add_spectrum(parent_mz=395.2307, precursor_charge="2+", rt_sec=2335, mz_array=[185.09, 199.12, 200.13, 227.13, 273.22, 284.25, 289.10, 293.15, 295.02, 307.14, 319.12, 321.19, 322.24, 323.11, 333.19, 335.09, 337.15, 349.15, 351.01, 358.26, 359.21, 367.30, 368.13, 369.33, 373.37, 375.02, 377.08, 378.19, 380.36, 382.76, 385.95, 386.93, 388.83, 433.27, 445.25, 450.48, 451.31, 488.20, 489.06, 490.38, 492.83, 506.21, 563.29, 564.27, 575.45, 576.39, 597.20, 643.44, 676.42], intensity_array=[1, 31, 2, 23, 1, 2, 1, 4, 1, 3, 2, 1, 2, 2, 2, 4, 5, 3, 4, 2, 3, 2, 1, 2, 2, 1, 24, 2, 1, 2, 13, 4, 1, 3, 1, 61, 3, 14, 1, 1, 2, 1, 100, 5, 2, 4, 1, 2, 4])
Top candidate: LIGIMDK (high, 90%)
Modified residues: none; Formula: C35H64N8O10S; Intensity explained: 54%; Observed mass: 788.447 Da
Fragment ions: 563.29 is y5, 676.42 is y6, 227.13 is b2, 488.20 is y4-H2O, 199.12 is a2, 369.33 is a4, 385.95 is precursor-H2O++, 489.06 is y4-H2O isotope, 564.27 is y5 isotope

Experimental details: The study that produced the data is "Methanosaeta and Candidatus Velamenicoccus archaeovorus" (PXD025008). Experimental condition: run type: fraction series; organism: Methanosaeta and Candidatus Velamenicoccus archaeovorus (enrichment culture); material: cells; medium: methanogenic medium with limonene as carbon source; extract: 10 000 S pellet (10kS cells); fraction: gel slice 01. Peptides were produced with trypsin as the protease. Acquisition: CID on LTQ Orbitrap Velos. Low-resolution MS/MS; allow 0.5 m/z on fragment masses.